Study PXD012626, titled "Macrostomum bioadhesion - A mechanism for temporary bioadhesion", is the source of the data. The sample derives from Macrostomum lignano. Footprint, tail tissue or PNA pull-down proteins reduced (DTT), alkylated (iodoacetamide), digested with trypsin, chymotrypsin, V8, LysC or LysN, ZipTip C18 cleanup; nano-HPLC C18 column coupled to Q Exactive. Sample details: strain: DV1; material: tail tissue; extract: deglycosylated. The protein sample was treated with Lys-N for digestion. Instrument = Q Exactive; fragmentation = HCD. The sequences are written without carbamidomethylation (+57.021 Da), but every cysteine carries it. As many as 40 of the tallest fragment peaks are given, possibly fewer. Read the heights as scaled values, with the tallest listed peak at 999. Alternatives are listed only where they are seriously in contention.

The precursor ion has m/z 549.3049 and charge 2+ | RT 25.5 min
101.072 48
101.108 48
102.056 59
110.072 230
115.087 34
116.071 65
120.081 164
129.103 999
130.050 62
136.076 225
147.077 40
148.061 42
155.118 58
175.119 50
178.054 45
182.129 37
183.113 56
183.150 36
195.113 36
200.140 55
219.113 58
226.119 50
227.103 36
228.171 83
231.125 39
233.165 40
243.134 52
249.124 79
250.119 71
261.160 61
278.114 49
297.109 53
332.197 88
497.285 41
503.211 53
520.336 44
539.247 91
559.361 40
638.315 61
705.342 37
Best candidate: KAFIVKNYD, 99%
Monoisotopic mass: 1096.5917 Da
Intensity explained: 26%
Neutral mass: 1096.595 Da
Order not fixed by the main ion series: K1-A2, F3-I4, K6-N7, Y8-D9
Fragment matches: 136.076 [immonium Y], 120.081 [immonium F], 539.247 [y4], 332.197 [internal AFI], 638.315 [y5], 183.113 [b2-NH3], 200.140 [b2], 297.109 [y2], 101.108 [a1], 559.361 [b5], 182.129 [b2-H2O]